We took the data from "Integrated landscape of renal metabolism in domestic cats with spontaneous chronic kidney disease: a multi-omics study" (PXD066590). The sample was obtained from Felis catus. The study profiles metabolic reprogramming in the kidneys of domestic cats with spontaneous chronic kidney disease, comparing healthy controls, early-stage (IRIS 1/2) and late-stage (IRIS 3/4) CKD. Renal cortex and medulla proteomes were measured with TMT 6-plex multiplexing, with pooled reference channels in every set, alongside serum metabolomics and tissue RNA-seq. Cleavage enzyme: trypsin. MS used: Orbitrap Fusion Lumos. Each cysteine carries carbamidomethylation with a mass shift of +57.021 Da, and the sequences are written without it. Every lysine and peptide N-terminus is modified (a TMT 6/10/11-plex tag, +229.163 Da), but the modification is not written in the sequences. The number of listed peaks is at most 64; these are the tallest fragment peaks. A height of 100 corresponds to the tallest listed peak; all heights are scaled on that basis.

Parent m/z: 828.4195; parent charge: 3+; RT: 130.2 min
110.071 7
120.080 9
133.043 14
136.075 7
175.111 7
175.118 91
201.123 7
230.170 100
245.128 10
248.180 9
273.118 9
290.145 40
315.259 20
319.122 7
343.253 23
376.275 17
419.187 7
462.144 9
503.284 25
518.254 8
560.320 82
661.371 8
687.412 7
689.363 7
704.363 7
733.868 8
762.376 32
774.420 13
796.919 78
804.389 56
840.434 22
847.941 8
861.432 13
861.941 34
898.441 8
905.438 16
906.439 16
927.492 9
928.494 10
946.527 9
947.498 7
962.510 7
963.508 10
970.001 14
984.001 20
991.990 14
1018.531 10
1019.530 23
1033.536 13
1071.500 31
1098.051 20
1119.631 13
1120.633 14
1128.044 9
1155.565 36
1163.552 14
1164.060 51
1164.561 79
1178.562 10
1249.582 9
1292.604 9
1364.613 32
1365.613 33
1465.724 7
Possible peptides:
1) LCWDTLCADKPFVEDR, 0.99
Formula: C104[13C]8H173N25[15N]2O32S2
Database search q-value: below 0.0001
Protein: Lysosomal alpha-mannosidase (MAN2B1, O46432)
Precursor neutral mass: 2482.237 Da
Annotation:
110.071 7 ?
120.080 9 Imm-F
133.043 14 Imm-C(cam)
136.075 7 ?
175.111 7 ?
175.118 91 y1+
201.123 7 ?
230.170 100 tag ion
245.128 10 int(PF)
248.180 9 ?
273.118 9 y2-NH3+
290.145 40 y2+
315.259 20 a1+
319.122 7 ?
343.253 23 b1+
376.275 17 ?
419.187 7 y3+
462.144 9 int(CWD)
503.284 25 b2+
518.254 8 y4+
560.320 82 y7++
661.371 8 a3+
687.412 7 ?
689.363 7 b3+
704.363 7 int(CADK)
733.868 8 ?
762.376 32 y6+
774.420 13 ?
796.919 78 ?
804.389 56 b4+
840.434 22 y12++
847.941 8 ?
861.432 13 b10++
861.941 34 ?
898.441 8 ?
905.438 16 b5+
906.439 16 b5+ 13C
927.492 9 ?
928.494 10 ?
946.527 9 ?
947.498 7 ?
962.510 7 ?
963.508 10 ?
970.001 14 ?
984.001 20 ?
991.990 14 ?
1018.531 10 ?
1019.530 23 ?
1033.536 13 ?
1071.500 31 ?
1098.051 20 ?
1119.631 13 y7+
1120.633 14 y7+ 13C
1128.044 9 ?
1155.565 36 ?
1163.552 14 ?
1164.060 51 ?
1164.561 79 ?
1178.562 10 ?
1249.582 9 b8+
1292.604 9 ?
1364.613 32 b9+
1365.613 33 b9+ 13C
1465.724 7 y10+